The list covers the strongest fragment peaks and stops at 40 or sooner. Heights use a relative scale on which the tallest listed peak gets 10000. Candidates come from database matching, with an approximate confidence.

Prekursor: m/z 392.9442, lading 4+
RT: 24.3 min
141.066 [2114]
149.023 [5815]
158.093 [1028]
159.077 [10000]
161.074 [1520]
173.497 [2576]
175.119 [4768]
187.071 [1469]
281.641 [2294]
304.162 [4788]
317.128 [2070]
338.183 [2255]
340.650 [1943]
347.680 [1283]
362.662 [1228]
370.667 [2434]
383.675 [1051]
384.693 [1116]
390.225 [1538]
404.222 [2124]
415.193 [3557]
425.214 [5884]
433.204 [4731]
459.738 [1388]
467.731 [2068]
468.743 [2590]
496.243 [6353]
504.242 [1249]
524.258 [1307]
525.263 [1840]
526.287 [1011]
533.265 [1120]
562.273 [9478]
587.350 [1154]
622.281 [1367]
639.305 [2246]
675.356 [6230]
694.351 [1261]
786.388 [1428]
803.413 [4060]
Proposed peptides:
* K(cm)LQHELEEAEER: 0.70
Observed mass: 1567.748 Da
Explained peaks:
141.066 [2114] = unknown
149.023 [5815] = unknown
158.093 [1028] = y(1)-17
159.077 [10000] = unknown
161.074 [1520] = unknown
173.497 [2576] = unknown
175.119 [4768] = y(1)
187.071 [1469] = unknown
281.641 [2294] = unknown
304.162 [4788] = y(2)
317.128 [2070] = unknown
338.183 [2255] = unknown
340.650 [1943] = unknown
347.680 [1283] = b(5)(2+)
362.662 [1228] = unknown
370.667 [2434] = unknown
383.675 [1051] = unknown
384.693 [1116] = unknown
390.225 [1538] = unknown
404.222 [2124] = b(6)(2+)
415.193 [3557] = y(3)-18
425.214 [5884] = unknown
433.204 [4731] = y(3)
459.738 [1388] = b(7)-18(2+)
467.731 [2068] = unknown
468.743 [2590] = b(7)(2+)
496.243 [6353] = unknown
504.242 [1249] = y(4)
524.258 [1307] = b(8)-18(2+)
525.263 [1840] = unknown
526.287 [1011] = unknown
533.265 [1120] = b(8)(2+)
562.273 [9478] = unknown
587.350 [1154] = unknown
622.281 [1367] = unknown
639.305 [2246] = unknown
675.356 [6230] = unknown
694.351 [1261] = b(5)
786.388 [1428] = unknown
803.413 [4060] = unknown

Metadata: The origin of the sample is Sus scrofa. Sample conditions: material: vocal fold; treatment: native (not decellularized). Digestion was done with trypsin. The instrument was Orbitrap Fusion.